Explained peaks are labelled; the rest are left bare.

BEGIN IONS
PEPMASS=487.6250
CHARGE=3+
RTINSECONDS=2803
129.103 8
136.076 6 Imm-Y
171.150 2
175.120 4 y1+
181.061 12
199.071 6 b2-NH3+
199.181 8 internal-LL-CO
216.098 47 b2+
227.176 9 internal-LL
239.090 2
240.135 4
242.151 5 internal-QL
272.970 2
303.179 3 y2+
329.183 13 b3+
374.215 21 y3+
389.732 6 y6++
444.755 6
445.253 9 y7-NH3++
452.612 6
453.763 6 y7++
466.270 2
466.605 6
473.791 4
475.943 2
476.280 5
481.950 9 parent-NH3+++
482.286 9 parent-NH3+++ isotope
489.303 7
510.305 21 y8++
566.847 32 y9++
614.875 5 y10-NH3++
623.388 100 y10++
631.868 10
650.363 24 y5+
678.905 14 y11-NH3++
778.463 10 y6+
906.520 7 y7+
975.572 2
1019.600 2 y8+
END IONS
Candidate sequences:
1. SQLLLQKYIAQR	secure
Mass error: +1.4 ppm; Share of listed intensity explained: 83%; Protein match: Myosin light chain kinase 3 (MYLK3, Q32MK0); Protein positions: 786-797; Precursor neutral mass: 1459.853 Da; Residues whose order the peaks leave open: S1-Q2, Y8-I9

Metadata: The sample material stems from Homo sapiens. The protein sample was treated with trypsin for digestion. Method used for fragmentation: HCD.